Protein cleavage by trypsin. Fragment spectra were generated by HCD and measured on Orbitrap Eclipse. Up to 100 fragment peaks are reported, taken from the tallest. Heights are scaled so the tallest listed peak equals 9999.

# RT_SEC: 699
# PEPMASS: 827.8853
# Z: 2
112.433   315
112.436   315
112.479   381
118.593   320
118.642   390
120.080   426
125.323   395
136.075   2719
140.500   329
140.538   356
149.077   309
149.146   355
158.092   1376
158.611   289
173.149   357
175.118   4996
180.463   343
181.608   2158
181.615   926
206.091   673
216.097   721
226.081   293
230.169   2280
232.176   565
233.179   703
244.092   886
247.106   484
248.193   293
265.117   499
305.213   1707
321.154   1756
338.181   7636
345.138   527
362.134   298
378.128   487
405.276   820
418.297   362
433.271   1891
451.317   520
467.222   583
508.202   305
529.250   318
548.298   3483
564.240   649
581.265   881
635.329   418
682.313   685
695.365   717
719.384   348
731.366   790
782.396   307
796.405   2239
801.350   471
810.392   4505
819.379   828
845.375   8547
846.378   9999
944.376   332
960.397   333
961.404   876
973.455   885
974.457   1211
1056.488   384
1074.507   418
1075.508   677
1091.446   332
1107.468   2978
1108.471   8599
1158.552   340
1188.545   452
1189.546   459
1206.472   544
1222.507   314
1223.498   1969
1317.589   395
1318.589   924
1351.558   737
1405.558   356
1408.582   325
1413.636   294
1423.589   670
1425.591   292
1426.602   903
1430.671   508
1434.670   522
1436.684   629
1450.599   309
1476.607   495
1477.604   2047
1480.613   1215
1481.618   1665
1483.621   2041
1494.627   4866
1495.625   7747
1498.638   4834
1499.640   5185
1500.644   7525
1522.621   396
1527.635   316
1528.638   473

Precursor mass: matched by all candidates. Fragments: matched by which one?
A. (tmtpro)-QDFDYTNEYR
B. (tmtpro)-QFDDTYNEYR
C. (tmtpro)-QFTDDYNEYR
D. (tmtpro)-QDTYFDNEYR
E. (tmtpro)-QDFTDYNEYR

Answer: A
Match counts for b and y ions: 17 for A, 13 for B, 10 for C, 11 for D and 14 for E.

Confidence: 0.99
Fragment assignments: 175.12 (y1), 338.18 (y2), 467.22 (y3), 581.27 (y4), 682.31 (y5), 845.38 (y6), 960.40 (y7), 1107.47 (y8), 1222.51 (y9), 433.27 (b1), 548.30 (b2), 695.37 (b3), 810.39 (b4), 973.46 (b5), 1074.51 (b6), 1188.55 (b7), 1317.59 (b8), 158.09 (y1-NH3), 321.15 (y2-NH3), 564.24 (y4-NH3), 1056.49 (b6-H2O), 405.28 (a1), 782.40 (a4), 345.14 (TNE internal), 378.13 (DFD internal), 508.20 (YTNE internal), 120.08 (imm(F)), 136.08 (imm(Y)), 305.21 (cleaved tag), 1189.55 (b7 13C)